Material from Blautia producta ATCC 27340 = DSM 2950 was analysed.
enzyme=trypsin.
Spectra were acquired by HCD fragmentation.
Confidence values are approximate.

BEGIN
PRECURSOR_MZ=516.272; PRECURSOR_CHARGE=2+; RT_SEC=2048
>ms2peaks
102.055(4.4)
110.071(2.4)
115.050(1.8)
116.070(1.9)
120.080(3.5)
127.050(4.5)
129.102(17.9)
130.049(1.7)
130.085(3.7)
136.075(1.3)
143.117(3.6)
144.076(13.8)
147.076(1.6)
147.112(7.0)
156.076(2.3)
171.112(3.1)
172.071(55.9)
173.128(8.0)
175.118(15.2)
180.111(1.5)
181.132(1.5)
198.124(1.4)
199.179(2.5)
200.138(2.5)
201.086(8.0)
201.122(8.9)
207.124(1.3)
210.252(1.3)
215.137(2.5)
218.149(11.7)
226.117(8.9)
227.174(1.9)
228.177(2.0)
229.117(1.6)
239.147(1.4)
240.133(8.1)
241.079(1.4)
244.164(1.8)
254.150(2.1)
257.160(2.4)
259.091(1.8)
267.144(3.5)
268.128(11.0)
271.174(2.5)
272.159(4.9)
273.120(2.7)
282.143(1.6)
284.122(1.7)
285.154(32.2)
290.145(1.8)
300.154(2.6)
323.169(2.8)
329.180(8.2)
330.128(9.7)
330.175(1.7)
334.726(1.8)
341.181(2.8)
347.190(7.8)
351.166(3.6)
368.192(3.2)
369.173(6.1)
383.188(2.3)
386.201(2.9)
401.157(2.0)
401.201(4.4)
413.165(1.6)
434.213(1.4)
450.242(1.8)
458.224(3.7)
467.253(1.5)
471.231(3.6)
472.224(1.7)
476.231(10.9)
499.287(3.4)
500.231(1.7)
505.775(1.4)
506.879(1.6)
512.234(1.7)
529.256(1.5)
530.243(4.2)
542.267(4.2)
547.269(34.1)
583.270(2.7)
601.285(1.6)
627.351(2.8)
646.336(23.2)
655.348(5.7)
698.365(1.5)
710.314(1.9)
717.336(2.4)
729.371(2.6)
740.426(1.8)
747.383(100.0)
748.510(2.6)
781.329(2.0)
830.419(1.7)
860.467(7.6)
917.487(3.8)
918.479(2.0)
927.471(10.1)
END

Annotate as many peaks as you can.
immonium E 102.055, y1-H2O 129.102, y1-NH3 130.085, internal GI-CO 143.117, a2 144.076, y1 147.112, internal GI 171.112, b2 172.071, y2-H2O 200.138, internal AE 201.086, y2-NH3 201.122, internal IT 215.137, y2 218.149, internal EE-H2O 241.079, internal GIT-H2O 254.150, a3 257.160, internal EE 259.091, b3-H2O 267.144, b3-NH3 268.128, internal GIT 272.159, internal VAE-H2O 282.143, b3 285.154, internal VAE 300.154, y3-H2O 329.180, internal AEE 330.128, y3 347.190, b4-H2O 368.192, b4-NH3 369.173, b4 386.201, internal TVAE 401.201, y9-H2O++ 450.242, y4-H2O 458.224, b5-H2O 467.253, y4 476.231, y5-H2O 529.256, y5-NH3 530.243, y5 547.269, y6 646.336, y7-H2O 729.371, y7 747.383, y8 860.467, y9 917.487

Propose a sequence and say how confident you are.
NGITVAEEAK
Probability: 0.99
Could also be: none in contention